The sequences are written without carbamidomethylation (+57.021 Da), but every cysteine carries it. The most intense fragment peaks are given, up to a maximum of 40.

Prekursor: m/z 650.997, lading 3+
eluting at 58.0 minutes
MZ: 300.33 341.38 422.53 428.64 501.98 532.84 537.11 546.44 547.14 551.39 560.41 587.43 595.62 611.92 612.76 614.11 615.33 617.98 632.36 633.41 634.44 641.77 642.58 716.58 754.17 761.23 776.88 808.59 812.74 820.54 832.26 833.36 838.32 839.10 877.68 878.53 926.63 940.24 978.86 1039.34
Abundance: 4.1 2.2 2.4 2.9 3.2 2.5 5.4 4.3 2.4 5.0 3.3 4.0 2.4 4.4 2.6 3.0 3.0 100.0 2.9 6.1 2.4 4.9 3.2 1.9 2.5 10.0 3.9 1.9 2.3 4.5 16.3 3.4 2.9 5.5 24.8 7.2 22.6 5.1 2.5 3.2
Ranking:
* VPDGK[Label:13C(6)]PENEFAFNAEFK[Label:13C(6)] [99%]
Mods: a heavy SILAC label on K5 and a heavy SILAC label on K17
Chemical formula: C77[13C]12H127N21O28
Cleavages seen: 6 of 16
Source protein: Inorganic pyrophosphatase (Ppa1, Q9D819)
Position in protein: 195-211
Observed mass: 1949.969 Da
Stretches of unproven order: G4-F10, N13-K17
Peak assignments: 560.41 is b10++ | 595.62 is b11++ | 614.11 is y5+ | 617.98 is y16+++ | 761.23 is y6+ | 820.54 is y14++ | 832.26 is y7+ | 833.36 is y7+ 13C | 877.68 is y15++ | 926.63 is y16++

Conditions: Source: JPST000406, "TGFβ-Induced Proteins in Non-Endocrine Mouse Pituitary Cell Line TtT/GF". The biological source of the sample is Mus musculus. Conditions of this sample: strain: TtT/GF; material: cultured cells; silac mix: vehicle (light) and SB431542 TGFβ receptor I inhibitor (heavy); fraction: fraction 3. The peptides come from proteins digested with trypsin. Instrument used: LTQ Orbitrap. Fragments were measured at unit resolution, so match them within 0.5 m/z.